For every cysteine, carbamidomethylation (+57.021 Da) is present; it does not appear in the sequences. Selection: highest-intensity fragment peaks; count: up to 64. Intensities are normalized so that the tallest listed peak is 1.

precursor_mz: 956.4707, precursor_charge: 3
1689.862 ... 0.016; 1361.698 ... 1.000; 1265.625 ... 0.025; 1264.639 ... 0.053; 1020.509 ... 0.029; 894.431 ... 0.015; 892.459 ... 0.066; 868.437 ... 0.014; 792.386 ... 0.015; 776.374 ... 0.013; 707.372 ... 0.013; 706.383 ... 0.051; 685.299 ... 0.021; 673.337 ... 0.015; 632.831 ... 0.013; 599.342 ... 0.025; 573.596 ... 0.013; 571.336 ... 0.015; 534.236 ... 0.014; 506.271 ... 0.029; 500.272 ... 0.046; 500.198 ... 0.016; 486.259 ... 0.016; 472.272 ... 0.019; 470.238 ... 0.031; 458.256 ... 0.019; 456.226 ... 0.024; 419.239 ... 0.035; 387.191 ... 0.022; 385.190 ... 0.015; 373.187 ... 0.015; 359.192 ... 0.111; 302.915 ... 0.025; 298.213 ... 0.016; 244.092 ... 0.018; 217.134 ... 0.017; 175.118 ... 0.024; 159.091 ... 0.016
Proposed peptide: MSM[Oxidation]LAASGPTWDQLPPFQWSLSPFR with an M+1 precursor
Certainty: 45%
Lower-ranked matches: M[Oxidation]SMLAASGPTWDQLPPFQWSLSPFR with an M+1 precursor 35%
The doubt is over which residue is modified.
From protein: Phospholipase B-like (Plbd2, G3I6T1) | Location: 540-564 | Organism: Cricetulus griseus
What each peak is for the leading candidate: 159.091 (immonium W), 175.118 (y1+), 244.092 (int DQ), 373.187 (int PFQ), 419.239 (y3+), 470.238 (int PPFQ), 506.271 (y4+), 632.831 (y10++), 706.383 (y6+), 892.459 (y7+), 1020.509 (y8+), 1264.639 (y10+), 1361.698 (y11+)

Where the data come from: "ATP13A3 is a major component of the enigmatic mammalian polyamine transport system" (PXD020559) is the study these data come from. Taxonomy: Cricetulus griseus. The study asks why mutant Chinese hamster ovary cells (CHO-MG) take up less polyamine and resist the polyamine synthesis inhibitor MGBG. Label-free membrane proteomics compared four biological replicates each of wild-type CHO and CHO-MG cells, alongside genome sequencing and knockdown or complementation of ATP13A3. Protease used: trypsin. Recorded on Q Exactive HF. Charge deconvolution was applied to those fragments whose charge was readable.